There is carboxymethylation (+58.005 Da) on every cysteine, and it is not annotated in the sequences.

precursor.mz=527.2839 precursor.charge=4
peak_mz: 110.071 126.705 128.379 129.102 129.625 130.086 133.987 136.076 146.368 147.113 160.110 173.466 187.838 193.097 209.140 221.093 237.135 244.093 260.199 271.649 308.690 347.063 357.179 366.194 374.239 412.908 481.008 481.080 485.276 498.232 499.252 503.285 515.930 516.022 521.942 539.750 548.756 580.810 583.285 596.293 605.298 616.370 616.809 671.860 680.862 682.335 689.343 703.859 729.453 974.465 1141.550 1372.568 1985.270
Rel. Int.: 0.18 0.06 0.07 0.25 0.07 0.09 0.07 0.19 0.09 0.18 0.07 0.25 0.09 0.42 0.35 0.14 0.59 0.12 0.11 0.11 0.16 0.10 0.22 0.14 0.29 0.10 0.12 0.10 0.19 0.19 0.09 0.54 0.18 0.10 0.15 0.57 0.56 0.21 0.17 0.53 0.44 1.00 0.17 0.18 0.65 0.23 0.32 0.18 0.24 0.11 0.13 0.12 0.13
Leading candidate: HVFWGSGSHTLPALLENLK [secure, 99%]
Modified residues: none; Formula: C98H148N26O26; Monoisotopic mass: 2105.1058 Da; Mass error: +0.3 ppm; Bonds covered: 10 of 18; Protein match: Transferrin receptor protein 1 (TFRC, P02786); Position in protein: 699-717; Taxon: Homo sapiens; Observed mass: 2105.106 Da
Assigned peaks:
ion	m/z
y(1)	147.11
y(2)	260.20
y(3)	374.24
y(4)	503.29
y(5)	616.37
y(5) 2+	308.69
y(6)	729.45
b(2)	237.14
b(9) 2+	498.23
b(10) 2+	548.76
b(11) 2+	605.30
b(13) 2+	689.34
y(1)-H2O	129.10
y(1)-NH3	130.09
y(4)-H2O	485.28
b(3)-H2O	366.19
b(10)-H2O 2+	539.75
b(11)-H2O 2+	596.29
a(2)	209.14
int(EN)	244.09
int(LEN)	357.18
Imm-H	110.07

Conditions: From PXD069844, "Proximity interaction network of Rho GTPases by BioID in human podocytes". organism=Homo sapiens. Recorded for this sample: material: immortalized podocytes, streptavidin pulldown. Proteolysis was carried out with trypsin. Instrument: Orbitrap Fusion.